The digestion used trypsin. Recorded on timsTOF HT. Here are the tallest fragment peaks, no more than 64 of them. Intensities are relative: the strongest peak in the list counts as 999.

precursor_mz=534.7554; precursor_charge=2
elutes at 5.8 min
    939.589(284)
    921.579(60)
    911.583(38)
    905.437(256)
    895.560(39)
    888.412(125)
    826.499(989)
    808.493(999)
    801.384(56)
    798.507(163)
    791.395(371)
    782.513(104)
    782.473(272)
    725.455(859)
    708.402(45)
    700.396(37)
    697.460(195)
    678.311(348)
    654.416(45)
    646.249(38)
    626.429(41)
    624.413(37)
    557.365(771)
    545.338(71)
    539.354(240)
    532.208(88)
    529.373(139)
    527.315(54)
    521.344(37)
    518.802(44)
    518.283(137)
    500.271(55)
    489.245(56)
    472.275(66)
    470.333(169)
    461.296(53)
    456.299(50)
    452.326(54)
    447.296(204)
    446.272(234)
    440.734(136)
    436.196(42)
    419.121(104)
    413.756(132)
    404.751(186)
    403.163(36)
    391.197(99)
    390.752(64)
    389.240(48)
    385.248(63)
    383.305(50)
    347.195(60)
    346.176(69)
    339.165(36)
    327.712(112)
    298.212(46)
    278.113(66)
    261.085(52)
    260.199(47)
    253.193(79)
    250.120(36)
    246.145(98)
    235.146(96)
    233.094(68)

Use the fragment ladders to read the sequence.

Taking the precursor at m/z 534.7554 with its charge of 2+, we get a neutral mass of 1067.496 Da.

The y ions, taken from the C-terminus, build up from water plus a proton (19.018):
y2 260.199: +241.181 = possibly K + L/I
y3 389.240: +129.041 = E
y4 518.283: +129.043 = E
y5 678.311: +160.028 = C(+57.02)
y6 791.395: +113.084 = L/I
y7 905.437: +114.042 = N
Last y -> MH+ (whole peptide): 163.07 = Y

For the b series, read from the N-terminus and start from a proton (1.007):
b2 278.113: +277.106 = possibly N + Y
b3 391.197: +113.084 = L/I

Result: YNLC(+57.02)EE[241.181], incomplete where a mass is shown. I and L are not distinguished.

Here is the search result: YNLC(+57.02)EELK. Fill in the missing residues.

The gap of 241.181 is LK, calculated 241.179.
Whole peptide: calculated 1067.496 Da, measured 1067.496.

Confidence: near certain, 99%
Annotation:
mz,ion
791.395,y6
678.311,y5
905.437,y7
518.283,y4
888.412,y7-NH3
391.197,b3
278.113,b2
500.271,y4-H2O
261.085,b2-NH3
389.240,y3
260.199,y2
250.120,a2